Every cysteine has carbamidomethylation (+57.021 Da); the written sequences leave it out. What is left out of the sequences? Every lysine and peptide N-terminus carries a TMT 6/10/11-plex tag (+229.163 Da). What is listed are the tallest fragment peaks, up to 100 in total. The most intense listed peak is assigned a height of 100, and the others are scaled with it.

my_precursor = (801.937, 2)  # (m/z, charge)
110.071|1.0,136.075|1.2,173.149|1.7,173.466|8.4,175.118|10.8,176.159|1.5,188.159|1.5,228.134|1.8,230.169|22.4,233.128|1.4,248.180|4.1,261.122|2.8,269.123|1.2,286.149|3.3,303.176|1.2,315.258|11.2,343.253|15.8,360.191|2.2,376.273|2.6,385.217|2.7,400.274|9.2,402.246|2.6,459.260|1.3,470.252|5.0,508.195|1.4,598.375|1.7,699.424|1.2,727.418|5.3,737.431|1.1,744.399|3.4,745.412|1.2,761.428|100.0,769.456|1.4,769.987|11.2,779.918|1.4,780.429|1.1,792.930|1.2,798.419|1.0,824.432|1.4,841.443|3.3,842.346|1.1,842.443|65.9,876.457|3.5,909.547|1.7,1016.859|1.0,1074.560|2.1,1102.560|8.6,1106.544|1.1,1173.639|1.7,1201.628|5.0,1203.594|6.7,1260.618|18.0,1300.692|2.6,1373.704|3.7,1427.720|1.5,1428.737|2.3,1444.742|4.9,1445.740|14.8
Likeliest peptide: LGPTEDPYVVQR 99%
PTMs: only the fixed ones | Intensity explained: 80% | Cleavages seen: 10 of 11 | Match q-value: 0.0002 | Measured neutral mass: 1601.859 Da
Labelled peaks: 175.118 y1 | 303.176 y2 | 402.246 y3 | 761.428 y6 | 876.457 y7 | 1106.544 y9 | 1203.594 y10 | 1260.618 y11 | 343.253 b1 | 400.274 b2 | 598.375 b4 | 727.418 b5 | 842.443 b6 | 1102.560 b8 | 1201.628 b9 | 1300.692 b10 | 286.149 y2-NH3 | 385.217 y3-NH3 | 744.399 y6-NH3 | 824.432 b6-H2O | 315.258 a1 | 699.424 a5 | 1074.560 a8 | 1173.639 a9 | 792.930 p-H2O++ | 228.134 int VQ | 233.128 int PY-CO | 261.122 int PY | 360.191 int PYV | 459.260 int PYVV | 136.075 immonium Y | 230.169 cleaved tag

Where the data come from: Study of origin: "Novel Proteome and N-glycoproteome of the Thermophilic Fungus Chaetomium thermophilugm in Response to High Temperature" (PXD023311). The biological material was derived from Thermochaetoides thermophila. Sample details: strain: CGMCC 3.17990; material: mycelium; medium: CCM medium; time: 3 days growth; temperature: 30, 50 and 55 °C mixed in one TMT set; fraction: 9. Proteins were subjected to digestion with trypsin. Spectra from Q Exactive Plus, fragmentation method HCD.